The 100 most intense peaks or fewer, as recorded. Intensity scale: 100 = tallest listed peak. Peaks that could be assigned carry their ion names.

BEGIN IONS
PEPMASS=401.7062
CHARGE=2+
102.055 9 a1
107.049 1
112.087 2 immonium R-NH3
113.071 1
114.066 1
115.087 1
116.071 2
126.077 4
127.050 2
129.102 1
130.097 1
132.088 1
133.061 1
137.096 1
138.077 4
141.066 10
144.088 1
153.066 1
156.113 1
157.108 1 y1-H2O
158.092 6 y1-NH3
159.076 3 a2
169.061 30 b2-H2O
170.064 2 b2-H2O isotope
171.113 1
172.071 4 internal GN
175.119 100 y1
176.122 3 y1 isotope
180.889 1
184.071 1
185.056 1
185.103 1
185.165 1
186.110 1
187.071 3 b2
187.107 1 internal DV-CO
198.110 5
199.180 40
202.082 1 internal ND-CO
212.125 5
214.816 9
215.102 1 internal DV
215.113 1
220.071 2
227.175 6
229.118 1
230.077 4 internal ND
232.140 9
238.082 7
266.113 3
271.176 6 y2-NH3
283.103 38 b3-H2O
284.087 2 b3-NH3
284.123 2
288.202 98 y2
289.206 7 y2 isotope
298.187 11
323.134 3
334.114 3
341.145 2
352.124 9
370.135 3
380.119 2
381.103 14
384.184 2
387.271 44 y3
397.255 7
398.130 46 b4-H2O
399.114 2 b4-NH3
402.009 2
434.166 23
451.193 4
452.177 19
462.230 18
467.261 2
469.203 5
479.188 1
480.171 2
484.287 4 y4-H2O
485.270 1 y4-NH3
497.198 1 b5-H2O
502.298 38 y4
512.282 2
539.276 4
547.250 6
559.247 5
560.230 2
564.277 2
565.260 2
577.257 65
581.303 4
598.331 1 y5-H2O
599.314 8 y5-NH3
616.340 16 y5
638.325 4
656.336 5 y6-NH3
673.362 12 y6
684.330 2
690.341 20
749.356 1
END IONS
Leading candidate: EGNDVIR 0.99
Mods: none | Mass error: -0.3 ppm | Bond coverage: 6 of 6 | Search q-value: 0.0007 | Taxon: Synechocystis sp. | Neutral mass: 801.398 Da

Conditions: Species: Synechocystis sp. PCC 6803. High-density culture, rhamnose induction 24 h, bead lysis, DDM solubilisation, anti-FLAG M2 co-IP, FLAG peptide elution; Lys-C/trypsin digestion, StageTip cleanup; EASY-nLC 1200 C18 36 min gradient, Q Exactive HF DDA top7 HCD. Experimental condition: strain: PCC 6803 wild type; material: cells; genotype: wild type carrying rhamnose-inducible FLAG-tagged protein plasmid; medium: CD medium, high-density cultivation; time: 24 h after rhamnose induction; extract: anti-FLAG co-immunoprecipitation eluate. The peptides come from proteins digested with trypsin. The experiment used Q Exactive HF as its mass spectrometer. The peak lists were processed by MaxQuant, which moves fragments of known charge to their 1+ m/z.